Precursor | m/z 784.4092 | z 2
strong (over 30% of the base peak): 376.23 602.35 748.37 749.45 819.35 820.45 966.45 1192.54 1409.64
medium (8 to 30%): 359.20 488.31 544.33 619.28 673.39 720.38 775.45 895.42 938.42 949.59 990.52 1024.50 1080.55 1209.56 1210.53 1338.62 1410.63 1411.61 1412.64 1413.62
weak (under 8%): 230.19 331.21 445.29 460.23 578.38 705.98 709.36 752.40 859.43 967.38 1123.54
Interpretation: [TMT6plex]-EEMEAFPEK[TMT6plex]
Conf.: firm, 99%
Calculated mass: 1566.8005 Da
Error: +2.1 ppm
Bonds covered: 7 of 8
From protein: Proteasome assembly chaperone 4 (PSMG4, Q5JS54)
Position in protein: 114-122
Taxon: Homo sapiens
Neutral mass: 1566.804 Da
Stretches of unproven order: P7-E8
What each peak is: 331.21 a1, 359.20 b1, 376.23 y1, 460.23 a2, 488.31 b2 or y2-NH3, 602.35 y3, 619.28 b3, 720.38 a4, 748.37 b4, 749.45 y4, 775.45 prec-H2O 2+, 819.35 b5, 820.45 y5, 938.42 a6, 949.59 y6, 966.45 b6, 967.38 b6 isotope, 1080.55 y7, 1192.54 b8, 1209.56 y8, 1210.53 y8 isotope

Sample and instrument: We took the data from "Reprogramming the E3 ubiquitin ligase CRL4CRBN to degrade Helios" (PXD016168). Derived from Homo sapiens. Sample details: run type: fraction series; strain: Jurkat; material: cells; health: T-cell acute lymphoblastic leukemia cell line; time: 4 hours; tmt channels: vehicle (DMSO) x3, ALV1 1 µM, ALV2 1 µM; fraction: 4. Proteolysis was carried out with trypsin. Instrument: Orbitrap Fusion Lumos; fragmentation: CID. MS2 resolution: low (0.5 m/z tolerance).